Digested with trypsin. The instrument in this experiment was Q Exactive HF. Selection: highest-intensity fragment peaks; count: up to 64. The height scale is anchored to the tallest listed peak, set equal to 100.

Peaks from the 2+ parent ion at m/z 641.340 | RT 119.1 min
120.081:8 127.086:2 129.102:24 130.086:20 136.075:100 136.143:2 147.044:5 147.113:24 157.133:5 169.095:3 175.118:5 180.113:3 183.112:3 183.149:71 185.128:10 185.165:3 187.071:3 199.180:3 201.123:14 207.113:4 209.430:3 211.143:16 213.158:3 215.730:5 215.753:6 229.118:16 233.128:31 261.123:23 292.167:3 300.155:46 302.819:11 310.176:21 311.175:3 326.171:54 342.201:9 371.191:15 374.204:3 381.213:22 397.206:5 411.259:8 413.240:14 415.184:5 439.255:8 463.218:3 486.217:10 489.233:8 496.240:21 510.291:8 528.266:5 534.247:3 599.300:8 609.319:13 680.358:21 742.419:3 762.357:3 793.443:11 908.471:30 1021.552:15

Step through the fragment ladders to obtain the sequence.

With m/z 641.340 and charge 2+, the precursor has a neutral mass of 1280.665 Da.

y ladder, starting at 19.018 for water plus a proton, read from the C-terminus:
y1 147.113: +128.095 = K
y2 310.176: +163.063 = Y
y3 381.213: +71.037 = A
y4 496.240: +115.027 = D
y5 609.319: +113.079 = L/I
y6 680.358: +71.039 = A
y7 793.443: +113.085 = L/I
y8 908.471: +115.028 = D
y9 1021.552: +113.081 = L/I
From: last y ion; to: whole peptide (MH+); difference: 260.12 = possibly L/I + M(+15.99), or P + Y

Beginning at a proton (1.007), read the b ions from the N-terminus:
b2 261.123: +260.116 = possibly L/I + M(+15.99), or P + Y
b3 374.204: +113.081 = L/I
b4 489.233: +115.029 = D

Partial sequence: (260.116 Da)LDLALDAYK. L = Leu or Ile.

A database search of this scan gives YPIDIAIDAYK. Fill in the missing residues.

YP accounts for the 260.116 gap (calc. 260.116).
Its calculated mass is 1280.665 Da, and the precursor gives 1280.665.

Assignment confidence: 99%
Peak assignments:
imm Y 136.075
int(PI-CO) 183.149
int(PID) 326.171
int(DIA) 300.155
a2 233.128
y8 908.471
y1 147.113
y1-H2O 129.102
b2 261.123
y3 381.213
y4 496.240
y2 310.176
y6 680.358
y1-NH3 130.086
int(ID) 229.118
int(PI) 211.143
y9 1021.552
int(AIDA) 371.191
int(IDIA) 413.240
int(ID-CO) 201.123
y5 609.319
y7 793.443
int(IA) 185.128
int(IDI) 342.201
int(PIDIA) 510.291
b4 489.233
int(PIDI) 439.255
int(IA-CO) 157.133
int(DA) 187.071
y2-H2O 292.167
b3 374.204
int(IDAY) 463.218